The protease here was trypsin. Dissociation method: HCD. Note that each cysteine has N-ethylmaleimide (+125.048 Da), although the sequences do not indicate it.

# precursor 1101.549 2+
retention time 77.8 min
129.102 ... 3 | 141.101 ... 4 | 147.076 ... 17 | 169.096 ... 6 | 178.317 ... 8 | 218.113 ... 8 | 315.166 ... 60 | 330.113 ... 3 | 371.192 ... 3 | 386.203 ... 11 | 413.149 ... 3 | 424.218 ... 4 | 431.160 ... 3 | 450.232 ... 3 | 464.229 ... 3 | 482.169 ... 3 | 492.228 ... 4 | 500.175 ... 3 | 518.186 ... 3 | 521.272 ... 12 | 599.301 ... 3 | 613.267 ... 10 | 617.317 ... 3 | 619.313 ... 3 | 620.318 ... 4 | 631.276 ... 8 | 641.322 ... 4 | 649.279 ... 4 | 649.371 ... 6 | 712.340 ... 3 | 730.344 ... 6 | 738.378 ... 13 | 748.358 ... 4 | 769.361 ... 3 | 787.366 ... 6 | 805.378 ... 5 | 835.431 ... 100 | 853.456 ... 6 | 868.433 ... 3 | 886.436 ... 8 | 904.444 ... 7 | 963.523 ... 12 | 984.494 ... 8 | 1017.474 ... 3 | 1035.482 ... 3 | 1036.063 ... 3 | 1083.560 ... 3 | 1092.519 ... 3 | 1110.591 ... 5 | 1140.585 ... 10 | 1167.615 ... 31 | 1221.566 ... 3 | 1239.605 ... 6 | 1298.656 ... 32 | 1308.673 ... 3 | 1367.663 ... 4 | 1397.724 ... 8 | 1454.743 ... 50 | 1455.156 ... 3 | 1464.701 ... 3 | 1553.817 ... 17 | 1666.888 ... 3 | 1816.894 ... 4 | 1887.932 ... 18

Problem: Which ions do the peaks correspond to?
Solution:
int. AP-CO	141.101
y1	147.076
int. AP	169.096
y2	218.113
y3	315.166
b3-H2O	330.113
y4	386.203
int. PPSAA	424.218
b4-H2O	431.160
int. PPPSA	450.232
int. MGFK	464.229
b5-H2O	518.186
int. PPPSAA	521.272
b6-H2O	631.276
y7	641.322
b6	649.279
b7-H2O	730.344
y8	738.378
b7	748.358
b8-H2O	787.366
b8	805.378
y9	835.431
b9-H2O	886.436
b9	904.444
y10	963.523
b10-H2O	1017.474
b10	1035.482
y11	1110.591
y12	1167.615
b12-H2O	1221.566
y13	1298.656
b13	1367.663
y14	1397.724
y15	1454.743
y16	1553.817
y17	1666.888
b18	1816.894
b19	1887.932

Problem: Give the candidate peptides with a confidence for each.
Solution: EMSTSLVGVMGFKPPPSAAPAQ [99%]

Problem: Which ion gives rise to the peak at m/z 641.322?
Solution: m/z 641.322 is due to y7, that is, the last 7 residues (PSAAPAQ), charge 1+.

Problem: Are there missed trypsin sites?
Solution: Missed sites: 0.

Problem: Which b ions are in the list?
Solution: b6, b7, b8, b9, b10, b13, b18 and b19.